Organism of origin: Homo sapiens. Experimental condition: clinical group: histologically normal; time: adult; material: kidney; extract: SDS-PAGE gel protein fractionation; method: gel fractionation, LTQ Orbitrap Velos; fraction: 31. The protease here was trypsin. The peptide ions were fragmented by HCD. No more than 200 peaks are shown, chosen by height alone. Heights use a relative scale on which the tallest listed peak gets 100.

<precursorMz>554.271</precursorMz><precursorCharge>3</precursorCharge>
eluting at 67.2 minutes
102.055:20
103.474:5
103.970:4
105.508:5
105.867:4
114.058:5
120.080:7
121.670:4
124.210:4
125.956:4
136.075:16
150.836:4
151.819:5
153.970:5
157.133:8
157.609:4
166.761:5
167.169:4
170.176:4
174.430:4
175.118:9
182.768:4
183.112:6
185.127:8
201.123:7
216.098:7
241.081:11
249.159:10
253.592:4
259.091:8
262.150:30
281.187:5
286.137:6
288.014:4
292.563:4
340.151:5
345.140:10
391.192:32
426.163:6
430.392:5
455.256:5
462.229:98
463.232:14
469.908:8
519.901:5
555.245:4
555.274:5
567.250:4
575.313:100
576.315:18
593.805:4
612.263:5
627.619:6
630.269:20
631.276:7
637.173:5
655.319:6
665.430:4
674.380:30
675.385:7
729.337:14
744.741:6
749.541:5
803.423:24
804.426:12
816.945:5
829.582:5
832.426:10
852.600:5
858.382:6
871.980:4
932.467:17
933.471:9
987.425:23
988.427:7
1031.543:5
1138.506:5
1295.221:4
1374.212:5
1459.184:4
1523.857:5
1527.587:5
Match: ADVSQEVEEVLAESR, probability 99%
Mods: none
Molecular formula: C68H113N19O29
Species: Homo sapiens
Order not shown by the fragments: A1-V3, S4-E6
Matched peaks: 102.06: imm(E) | 157.13: LA-CO internal | 175.12: y1 | 185.13: LA internal | 216.10: SQ internal | 241.08: EE-H2O internal | 259.09: EE internal | 262.15: y2 | 286.14: b3 | 345.14: SQE internal | 391.19: y3 | 462.23: y4 | 463.23: y4 isotope | 575.31: y5 | 576.32: y5 isotope | 612.26: b6-H2O | 630.27: b6 | 631.28: b6 isotope | 674.38: y6 | 675.39: y6 isotope | 729.34: b7 | 803.42: y7 | 804.43: y7 isotope | 858.38: b8 | 932.47: y8 | 933.47: y8 isotope | 987.43: b9 | 988.43: b9 isotope | 1031.54: y9